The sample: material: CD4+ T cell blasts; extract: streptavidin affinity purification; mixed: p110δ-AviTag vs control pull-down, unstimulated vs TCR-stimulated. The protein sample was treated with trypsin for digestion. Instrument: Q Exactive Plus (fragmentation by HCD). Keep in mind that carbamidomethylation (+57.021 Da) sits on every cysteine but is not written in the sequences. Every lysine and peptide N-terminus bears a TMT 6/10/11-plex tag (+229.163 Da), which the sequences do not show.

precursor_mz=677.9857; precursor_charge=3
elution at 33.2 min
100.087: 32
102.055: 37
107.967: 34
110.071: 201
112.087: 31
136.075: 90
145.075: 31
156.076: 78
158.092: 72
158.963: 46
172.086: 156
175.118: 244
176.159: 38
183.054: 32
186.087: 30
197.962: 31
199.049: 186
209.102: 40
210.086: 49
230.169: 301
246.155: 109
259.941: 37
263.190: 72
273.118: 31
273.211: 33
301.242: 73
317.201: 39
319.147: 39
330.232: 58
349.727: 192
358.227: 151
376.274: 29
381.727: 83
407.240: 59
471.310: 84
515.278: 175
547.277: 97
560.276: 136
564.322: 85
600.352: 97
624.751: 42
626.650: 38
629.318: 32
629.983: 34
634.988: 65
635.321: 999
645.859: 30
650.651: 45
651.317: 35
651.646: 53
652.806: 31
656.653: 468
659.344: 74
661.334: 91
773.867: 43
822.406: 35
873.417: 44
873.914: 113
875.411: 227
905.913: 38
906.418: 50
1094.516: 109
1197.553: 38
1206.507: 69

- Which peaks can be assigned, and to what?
  imm E	102.055
imm R-NH3	112.087
y1-NH3	158.092
y1	175.118
whole tag	230.169
a1	330.232
b1	358.227
b2	471.310
b3	600.352
prec-CH4SO+++	656.653
b5	875.411
b8	1206.507

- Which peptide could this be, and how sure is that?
  1. QIECDSEDM[+15.9949]KM[+15.9949]R, 99%

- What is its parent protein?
  THO complex subunit 1 (Thoc1, Q8R3N6), residues 601 to 612.